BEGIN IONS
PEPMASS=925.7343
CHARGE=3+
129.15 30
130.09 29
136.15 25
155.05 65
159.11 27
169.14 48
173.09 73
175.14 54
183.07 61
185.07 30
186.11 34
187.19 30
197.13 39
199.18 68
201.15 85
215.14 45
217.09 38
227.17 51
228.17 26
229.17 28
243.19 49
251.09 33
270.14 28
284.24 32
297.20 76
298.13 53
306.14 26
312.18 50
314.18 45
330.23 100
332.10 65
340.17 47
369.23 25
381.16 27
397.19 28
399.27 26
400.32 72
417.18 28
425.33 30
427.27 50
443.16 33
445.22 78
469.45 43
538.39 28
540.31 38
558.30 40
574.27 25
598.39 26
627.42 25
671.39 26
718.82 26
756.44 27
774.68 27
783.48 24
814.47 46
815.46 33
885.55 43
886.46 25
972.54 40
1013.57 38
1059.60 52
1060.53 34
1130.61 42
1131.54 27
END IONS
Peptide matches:
  EAELDSELIIESCDASSASEES[Phospho]PKR, confident
Modified residues: phosphorylation on S22
Chemical formula: C109H180N29O51PS
Calculated mass: 2774.1841 Da
Mass error: -1.1 ppm
Intensity explained: 33%
Bond coverage: 7 of 24
Taxon: Mus musculus
Precursor neutral mass: 2774.181 Da
Stretches of unproven order: E1-A2, S6-D14, A15-S22, P23-K24
Ions assigned: 173.09: a2; 175.14: y1; 201.15: b2; 330.23: b3; 400.32: y3; 443.16: b4; 558.30: b5; 598.39: y5-H3PO4; 627.42: b6-H2O; 756.44: b7-H2O; 774.68: b14(2+); 814.47: y7-H3PO4; 885.55: y8-H3PO4; 886.46: y8-H3PO4 iso1; 972.54: y9-H3PO4; 1059.60: y10-H3PO4; 1060.53: y10-H3PO4 iso1; 1130.61: y11-H3PO4; 1131.54: y11-H3PO4 iso1

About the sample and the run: Source organism: Mus musculus. The instrument in this experiment was Orbitrap Fusion Lumos. The fragment scans are low resolution (about ±0.5 m/z).